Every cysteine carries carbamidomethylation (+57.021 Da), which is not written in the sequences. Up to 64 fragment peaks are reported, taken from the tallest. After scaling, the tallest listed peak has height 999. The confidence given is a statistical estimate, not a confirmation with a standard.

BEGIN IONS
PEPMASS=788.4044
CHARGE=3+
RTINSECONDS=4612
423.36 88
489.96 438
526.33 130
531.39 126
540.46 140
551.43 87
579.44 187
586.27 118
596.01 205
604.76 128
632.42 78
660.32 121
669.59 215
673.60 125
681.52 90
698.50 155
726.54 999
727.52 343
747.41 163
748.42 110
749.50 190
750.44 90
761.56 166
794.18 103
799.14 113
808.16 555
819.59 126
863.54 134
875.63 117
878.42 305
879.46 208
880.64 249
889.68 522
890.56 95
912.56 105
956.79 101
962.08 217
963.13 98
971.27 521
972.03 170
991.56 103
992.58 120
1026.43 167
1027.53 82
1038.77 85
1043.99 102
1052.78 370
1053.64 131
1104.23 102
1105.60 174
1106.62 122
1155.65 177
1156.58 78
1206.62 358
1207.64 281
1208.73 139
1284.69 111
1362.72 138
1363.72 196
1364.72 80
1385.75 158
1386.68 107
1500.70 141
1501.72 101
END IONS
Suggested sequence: RPVIIFHDTEENYYYYIK - strong, 90%
Mods: none
Chemical formula: C113H159N25O31
Theoretical neutral mass: 2362.1634 Da
Precursor mass error: +11.8 ppm
Matched intensity: 60%
Backbone bonds with an ion: 13 of 17
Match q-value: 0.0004
Measured neutral mass: 2362.191 Da
Termini: one end was not made by the enzyme
Stretches of unproven order: P2-I5, I17-K18
Interpreted peaks: y3 (423.36), b8^2+ (489.96), b9-18^2+ (531.39), b9^2+ (540.46), b5 (579.44), y4 (586.27), b10-18^2+ or y13^3+ (596.01), b10^2+ (604.76), b11^2+ (669.59), b6 or b12^2+ (726.54), y5 (749.50), y5 M+1 (750.44), b13-18^2+ (799.14), b13^2+ (808.16), y12^2+ (819.59), b7 (863.54), b14-18^2+ (880.64), b14^2+ (889.68), y6 (912.56), b15-18^2+ (962.08), b15^2+ (971.27), y7 (1026.43), y7 M+1 (1027.53), b16^2+ (1052.78), y17^2+ (1104.23), y8 (1155.65), y8 M+1 (1156.58), y9 (1284.69), y10 (1385.75), y10 M+1 (1386.68), y11 (1500.70), y11 M+1 (1501.72)

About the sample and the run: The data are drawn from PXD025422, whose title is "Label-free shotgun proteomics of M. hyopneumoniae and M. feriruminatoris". The study's record names Mesomycoplasma hyopneumoniae 232 and Mycoplasma feriruminatoris. Experimental condition: strain: 232; material: cells; medium: Hayflick medium without glucose with 0.5% sodium pyruvate; time: 48 h growth. Proteins were digested with trypsin. For these measurements the instrument was LTQ Orbitrap Velos and fragmentation was done by CID. Fragments were measured at unit resolution, so match them within 0.5 m/z.